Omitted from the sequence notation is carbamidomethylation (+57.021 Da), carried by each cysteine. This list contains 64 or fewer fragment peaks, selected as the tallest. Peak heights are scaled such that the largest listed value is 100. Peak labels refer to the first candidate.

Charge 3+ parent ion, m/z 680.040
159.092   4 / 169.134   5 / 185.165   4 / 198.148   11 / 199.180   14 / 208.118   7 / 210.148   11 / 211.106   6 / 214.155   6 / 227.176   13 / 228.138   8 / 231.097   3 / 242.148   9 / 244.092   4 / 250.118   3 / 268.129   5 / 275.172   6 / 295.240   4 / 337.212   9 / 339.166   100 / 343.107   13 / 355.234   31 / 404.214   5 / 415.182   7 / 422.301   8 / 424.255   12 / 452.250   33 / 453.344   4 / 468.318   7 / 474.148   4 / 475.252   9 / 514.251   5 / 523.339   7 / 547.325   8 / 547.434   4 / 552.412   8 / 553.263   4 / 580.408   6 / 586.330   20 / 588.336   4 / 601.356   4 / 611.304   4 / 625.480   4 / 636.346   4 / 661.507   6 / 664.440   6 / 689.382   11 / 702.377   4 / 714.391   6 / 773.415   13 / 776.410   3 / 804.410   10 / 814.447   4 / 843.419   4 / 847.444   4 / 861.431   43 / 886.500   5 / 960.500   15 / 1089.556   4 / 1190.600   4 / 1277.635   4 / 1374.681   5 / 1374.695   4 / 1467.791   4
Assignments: y3 at 275.172, y4 at 404.214, y5 at 475.252, y6 at 588.336, y7 at 689.382, y8 at 804.410, y9 at 861.431, y10 at 960.500, y12 at 1190.600, y13 at 1277.635, y14 at 1374.681, b2 at 227.176, b3 at 355.234, b4 at 468.318, b6 at 664.440, y9-H2O at 843.419, a2 at 199.180, int. PSTE at 415.182, int. PSTEV at 514.251, int. PVPSTE at 611.304
Assignment: IIQIPVPSTEVGDTLAEGAK 0.99
Formula: C90H152N22O31 | Calculated mass: 2037.0994 Da | Share of listed intensity explained: 34% | From protein: Prolyl endopeptidase (LOC112289886, A0A2K1JRJ6) | Protein positions: 500-519 | Precursor neutral mass: 2037.098 Da

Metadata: The study examines the role of acylamino acid-releasing enzymes (AARE), proteases acting on oxidized proteins, in plant ageing in the moss Physcomitrella and in Arabidopsis. Proteomics here covers immunoprecipitations of Citrine-tagged PpAARE isoforms from Physcomitrella protonema to identify the tagged protein and its interaction partners, including other AARE isoforms. Recorded for this sample: organism: Physcomitrella patens. The protease here was trypsin. Instrument: Q Exactive.